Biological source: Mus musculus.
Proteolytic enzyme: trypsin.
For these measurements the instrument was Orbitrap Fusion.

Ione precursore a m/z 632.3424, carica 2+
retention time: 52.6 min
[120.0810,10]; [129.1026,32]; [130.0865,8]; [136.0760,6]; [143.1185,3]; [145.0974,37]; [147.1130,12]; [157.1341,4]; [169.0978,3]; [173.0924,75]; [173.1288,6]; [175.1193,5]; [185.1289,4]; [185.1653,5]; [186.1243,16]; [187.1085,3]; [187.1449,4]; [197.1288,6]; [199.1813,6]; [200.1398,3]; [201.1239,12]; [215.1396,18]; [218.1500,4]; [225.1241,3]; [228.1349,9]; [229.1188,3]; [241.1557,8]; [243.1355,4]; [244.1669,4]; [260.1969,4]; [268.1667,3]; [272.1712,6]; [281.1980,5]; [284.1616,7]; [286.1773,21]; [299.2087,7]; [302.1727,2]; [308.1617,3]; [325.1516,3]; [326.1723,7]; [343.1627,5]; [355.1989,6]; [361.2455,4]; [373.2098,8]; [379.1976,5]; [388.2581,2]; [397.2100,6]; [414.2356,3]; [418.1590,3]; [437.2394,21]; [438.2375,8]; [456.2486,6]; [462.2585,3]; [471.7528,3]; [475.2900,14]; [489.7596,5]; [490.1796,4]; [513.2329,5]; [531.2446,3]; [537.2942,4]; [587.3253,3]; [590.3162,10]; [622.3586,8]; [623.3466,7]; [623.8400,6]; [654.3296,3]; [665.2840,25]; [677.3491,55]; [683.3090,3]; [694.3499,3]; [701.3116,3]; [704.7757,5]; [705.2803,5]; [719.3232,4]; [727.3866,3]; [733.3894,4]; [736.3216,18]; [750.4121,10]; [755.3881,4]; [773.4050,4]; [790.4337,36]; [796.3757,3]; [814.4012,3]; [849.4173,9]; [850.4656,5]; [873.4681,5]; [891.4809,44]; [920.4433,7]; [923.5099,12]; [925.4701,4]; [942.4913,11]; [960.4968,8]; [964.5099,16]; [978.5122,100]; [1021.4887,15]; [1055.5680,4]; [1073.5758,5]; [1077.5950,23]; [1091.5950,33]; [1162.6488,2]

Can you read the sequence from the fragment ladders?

The precursor's neutral mass is 1262.670 Da, given m/z 632.3424 and charge 2+.

y series, read from the C-terminus, beginning at water plus a proton (19.018):
y1 147.1130: +128.0952 = K
y2 260.1969: +113.0839 = L/I
y3 361.2455: +101.0486 = T
y4 475.2900: +114.0445 = N
y5 590.3162: +115.0262 = D
y6 677.3491: +87.0329 = S
y7 790.4337: +113.0846 = L/I
y8 891.4809: +101.0472 = T
y9 978.5122: +87.0313 = S
y10 1091.5950: +113.0828 = L/I
Delta (MH+ - last y): 172.08 = a mass that would fit A + T

b series, read from the N-terminus, starting from a proton (1.007):
b2 173.0924: +172.0851 = a mass that would fit A + T
b3 286.1773: +113.0849 = L/I
b4 373.2098: +87.0325 = S

Together the steps give [172.0851]LSTLSDNTLK, with each open stretch written as its mass. Read L as L or I.

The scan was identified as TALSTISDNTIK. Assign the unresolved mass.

172.0851 = TA (calculated 172.085)
Peptide mass: 1262.672 Da (calculated).

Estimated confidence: firm
Matched peaks:
- 129.1026: y1-H2O+
- 130.0865: y1-NH3+
- 145.0974: a2+
- 147.1130: y1+
- 157.1341: int(AL-CO)
- 173.0924: b2+
- 173.1288: int(LS-CO)
- 185.1289: int(AL)
- 187.1449: int(TI-CO)
- 197.1288: int(TI-H2O)
- 201.1239: int(LS)
- 215.1396: int(TI)
- 260.1969: y2+
- 268.1667: b3-H2O+
- 284.1616: int(LST-H2O)
- 286.1773: b3+
- 302.1727: int(LST)
- 355.1989: b4-H2O+
- 361.2455: y3+
- 373.2098: b4+
- 418.1590: int(SDNT)
- 437.2394: y8-H2O++
- 456.2486: b5-H2O+
- 475.2900: y4+
- 489.7596: y9++
- 537.2942: y10-H2O++
- 590.3162: y5+
- 677.3491: y6+
- 773.4050: y7-NH3+
- 790.4337: y7+
- 873.4681: y8-H2O+
- 891.4809: y8+
- 960.4968: y9-H2O+
- 978.5122: y9+
- 1091.5950: y10+
Looks chimeric with: GKLDVQFSGLAK (2+, m/z 631.86): b2+ 186.1243, y2+ 218.1500, b3+ 299.2087, y4+ 388.2581, b4+ 414.2356, y6+ 622.3586, y7+ 750.4121, y9+ 964.5099, y10+ 1077.5950